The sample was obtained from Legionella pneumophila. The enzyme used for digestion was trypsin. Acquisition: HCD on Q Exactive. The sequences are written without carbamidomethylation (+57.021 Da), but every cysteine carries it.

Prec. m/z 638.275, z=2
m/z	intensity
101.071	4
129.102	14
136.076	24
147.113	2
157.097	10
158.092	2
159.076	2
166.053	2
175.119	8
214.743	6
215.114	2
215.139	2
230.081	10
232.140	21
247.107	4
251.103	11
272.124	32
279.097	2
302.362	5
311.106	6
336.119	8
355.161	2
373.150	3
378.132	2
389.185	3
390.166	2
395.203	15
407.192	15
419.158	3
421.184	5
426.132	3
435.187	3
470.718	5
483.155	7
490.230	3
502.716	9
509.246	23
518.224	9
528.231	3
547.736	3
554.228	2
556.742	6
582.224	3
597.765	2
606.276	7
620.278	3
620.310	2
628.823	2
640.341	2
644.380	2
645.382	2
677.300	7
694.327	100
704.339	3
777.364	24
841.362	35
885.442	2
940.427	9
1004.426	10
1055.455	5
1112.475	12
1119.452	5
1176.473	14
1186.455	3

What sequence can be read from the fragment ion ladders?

Since the precursor at m/z 638.275 has charge 2+, its neutral mass is 1274.535 Da.

y series, read from the C-terminus, beginning at water plus a proton (19.018):
y1 175.119: +156.101 = R
y2 232.140: +57.021 = G
y3 395.203: +163.063 = Y
y4 509.246: +114.043 = N
y6 694.327: +185.081 = possibly A + N, or G + Q (order not shown)
y7 841.362: +147.035 = M(+15.99)
y8 1004.426: +163.064 = Y
y9 1119.452: +115.026 = D
y10 1176.473: +57.021 = G
What is left from the last y ion to MH+: 99.07 = V

b ions in order from the N-terminus, measured from a proton (1.007):
b? 157.097: +156.090 = possibly R, or G + V (order not shown)
b? 272.124: +115.027 = D
b? 435.187: +163.063 = Y
b? 582.224: +147.037 = M(+15.99)

Putting the steps together: VGDYM(+15.99)(185.081 Da)NYGR. This is not a full sequence.

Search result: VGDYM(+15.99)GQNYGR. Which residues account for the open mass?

The gap of 185.081 is GQ, calculated 185.080.
Peptide mass: 1274.535 Da (calculated).

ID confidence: 0.99
Peak assignments:
175.119  y1
232.140  y2
395.203  y3
509.246  y4
694.327  y6
841.362  y7
421.184  y7++
1004.426  y8
502.716  y8++
1119.452  y9
1176.473  y10
157.097  b2
272.124  b3
435.187  b4
582.224  b5
158.092  y1-NH3
215.114  y2-NH3
620.278  y5-NH3
677.300  y6-NH3
777.364  y7-CH4SO
389.185  y7-CH4SO++
940.427  y8-CH4SO
470.718  y8-CH4SO++
1055.455  y9-CH4SO
1112.475  y10-CH4SO
518.224  b5-CH4SO
129.102  a2
407.192  a4
554.228  a5
606.276  parent-CH4SO++
251.103  DY-CO internal
279.097  DY internal
311.106  YM(+15.99) internal
336.119  GDY internal
426.132  DYM(+15.99) internal
483.155  GDYM(+15.99) internal
101.071  immonium Q
136.076  immonium Y